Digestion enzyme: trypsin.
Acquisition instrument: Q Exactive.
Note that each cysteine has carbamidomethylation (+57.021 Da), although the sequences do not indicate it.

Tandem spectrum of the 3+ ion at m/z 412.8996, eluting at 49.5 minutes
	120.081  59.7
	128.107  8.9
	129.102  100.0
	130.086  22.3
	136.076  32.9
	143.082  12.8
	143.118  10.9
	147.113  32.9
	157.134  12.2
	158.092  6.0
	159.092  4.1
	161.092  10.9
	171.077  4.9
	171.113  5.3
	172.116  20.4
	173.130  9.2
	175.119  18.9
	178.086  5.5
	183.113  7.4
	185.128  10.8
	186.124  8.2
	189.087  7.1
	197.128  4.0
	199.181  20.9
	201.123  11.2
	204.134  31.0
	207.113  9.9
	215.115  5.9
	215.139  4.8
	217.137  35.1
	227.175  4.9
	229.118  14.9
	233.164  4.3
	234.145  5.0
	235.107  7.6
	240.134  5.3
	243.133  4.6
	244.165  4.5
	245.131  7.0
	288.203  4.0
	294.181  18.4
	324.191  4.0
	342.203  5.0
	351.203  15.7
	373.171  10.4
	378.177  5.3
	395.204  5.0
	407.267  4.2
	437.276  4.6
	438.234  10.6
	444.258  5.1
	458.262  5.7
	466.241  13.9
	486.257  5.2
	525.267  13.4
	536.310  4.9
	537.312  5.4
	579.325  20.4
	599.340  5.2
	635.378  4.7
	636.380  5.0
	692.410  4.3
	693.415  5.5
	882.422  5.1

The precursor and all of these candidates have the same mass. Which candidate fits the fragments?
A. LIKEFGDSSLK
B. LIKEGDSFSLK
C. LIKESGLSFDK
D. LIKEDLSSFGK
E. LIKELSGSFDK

Pick D, LIKEDLSSFGK.

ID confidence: firm, 99%
Peak assignments:
147.113: y_1
204.134: y_2
351.203: y_3
438.234: y_4
525.267: y_5
882.422: y_8
227.175: b_2
599.340: b_5
129.102: y_1-H2O
130.086: y_1-NH3
186.124: y_2-H2O
234.145: b_4-NH3++
199.181: a_2
373.171: int(KED)
486.257: int(IKED)
120.081: imm. F